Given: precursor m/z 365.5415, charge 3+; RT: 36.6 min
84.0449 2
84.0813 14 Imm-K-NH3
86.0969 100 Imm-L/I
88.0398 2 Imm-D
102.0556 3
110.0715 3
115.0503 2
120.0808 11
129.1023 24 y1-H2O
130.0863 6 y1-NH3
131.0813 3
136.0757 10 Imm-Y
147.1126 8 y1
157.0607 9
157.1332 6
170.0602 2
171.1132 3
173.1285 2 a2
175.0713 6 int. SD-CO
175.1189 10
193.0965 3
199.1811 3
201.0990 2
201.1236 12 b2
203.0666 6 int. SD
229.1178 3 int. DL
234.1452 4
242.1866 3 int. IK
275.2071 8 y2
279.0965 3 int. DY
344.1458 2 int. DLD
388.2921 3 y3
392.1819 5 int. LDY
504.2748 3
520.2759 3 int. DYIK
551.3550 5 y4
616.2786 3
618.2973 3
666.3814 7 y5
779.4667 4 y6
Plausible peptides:
1) ISDLDYIKK | 99%
Elemental formula: C50H83N11O16
Mass error: +0.7 ppm
Share of listed intensity explained: 76%
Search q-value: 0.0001
From protein: Phosphatidylinositol 3-kinase (DPMN_058202, A0A9D4HFU8)
Position in protein: 484-492
Species: Dreissena polymorpha
Measured neutral mass: 1093.603 Da

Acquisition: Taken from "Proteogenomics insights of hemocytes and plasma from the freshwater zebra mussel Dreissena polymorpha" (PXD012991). The sample under study is from Dreissena polymorpha. The peptides result from digestion with trypsin. Source instrument: Q Exactive.